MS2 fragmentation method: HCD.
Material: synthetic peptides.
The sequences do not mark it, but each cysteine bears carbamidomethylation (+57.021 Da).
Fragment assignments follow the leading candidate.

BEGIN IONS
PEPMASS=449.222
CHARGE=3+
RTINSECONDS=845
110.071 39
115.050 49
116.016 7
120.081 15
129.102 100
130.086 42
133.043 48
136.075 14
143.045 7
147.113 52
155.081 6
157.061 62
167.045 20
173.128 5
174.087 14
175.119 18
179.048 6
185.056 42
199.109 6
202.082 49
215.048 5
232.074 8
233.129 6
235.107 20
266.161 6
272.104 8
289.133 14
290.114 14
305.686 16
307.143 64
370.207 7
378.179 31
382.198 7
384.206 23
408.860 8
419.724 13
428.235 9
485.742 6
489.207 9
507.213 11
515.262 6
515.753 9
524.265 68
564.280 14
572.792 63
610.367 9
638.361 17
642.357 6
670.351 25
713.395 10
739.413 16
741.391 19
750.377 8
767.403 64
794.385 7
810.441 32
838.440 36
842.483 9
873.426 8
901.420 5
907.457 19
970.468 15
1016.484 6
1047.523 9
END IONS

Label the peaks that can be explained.
y1-H2O 129.102; y1-NH3 130.086; immonium C(cam) 133.043; y1 147.113; a2 174.087; b2-NH3 185.056; b2 202.082; y2-H2O 289.133; y2-NH3 290.114; y2 307.143; y3 378.179; y10+++ 382.198; y4-H2O 489.207; y9-H2O++ 515.262; y9-NH3++ 515.753; y9++ 524.265; y10-NH3++ 564.280; y10++ 572.792; PPRSSL internal 638.361; PRSSLE internal 670.351; y9 1047.523

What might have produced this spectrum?
SNPPRSSLEACK
Match confidence: 0.99